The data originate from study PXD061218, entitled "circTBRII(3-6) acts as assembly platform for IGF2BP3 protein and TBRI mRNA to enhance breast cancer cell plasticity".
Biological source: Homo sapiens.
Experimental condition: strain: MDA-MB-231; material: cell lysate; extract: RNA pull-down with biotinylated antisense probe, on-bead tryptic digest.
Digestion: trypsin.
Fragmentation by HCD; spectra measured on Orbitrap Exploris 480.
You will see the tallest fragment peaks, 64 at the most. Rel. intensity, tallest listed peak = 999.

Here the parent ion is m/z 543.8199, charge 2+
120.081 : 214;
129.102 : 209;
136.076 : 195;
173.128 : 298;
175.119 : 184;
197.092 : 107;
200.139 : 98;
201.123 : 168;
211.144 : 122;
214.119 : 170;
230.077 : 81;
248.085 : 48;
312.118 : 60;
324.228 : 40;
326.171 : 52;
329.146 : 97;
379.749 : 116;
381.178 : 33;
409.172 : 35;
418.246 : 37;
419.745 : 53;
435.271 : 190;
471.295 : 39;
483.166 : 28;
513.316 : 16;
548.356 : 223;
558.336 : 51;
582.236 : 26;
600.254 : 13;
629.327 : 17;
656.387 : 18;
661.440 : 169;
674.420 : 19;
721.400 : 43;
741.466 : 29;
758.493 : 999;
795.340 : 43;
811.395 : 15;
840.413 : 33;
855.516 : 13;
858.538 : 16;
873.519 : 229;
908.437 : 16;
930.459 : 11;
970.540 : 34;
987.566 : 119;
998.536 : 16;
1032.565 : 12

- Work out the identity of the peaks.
  175.119 [y1 +R]; 435.271 [y3 +FI]; 548.356 [y4 +I]; 661.440 [y5 +L]; 758.493 [y6 +P]; 379.749 [y6^2]; 873.519 [y7 +D]; 987.566 [y8 +N]; 214.119 [b2 +VN]; 329.146 [b3 +D]; 418.246 [y3-17]; 741.466 [y6-17]; 855.516 [y7-18]; 970.540 [y8-17]; 197.092 [b2-17]; 312.118 [b3-17]; 409.172 [b4-17]; 211.144 [PL internal]; 230.077 [ND internal]; 324.228 [PLI internal]; 326.171 [DPL internal]; 471.295 [PLIF internal]; 120.081 [Imm-F]

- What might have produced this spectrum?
    VNDPLIFIR (99%)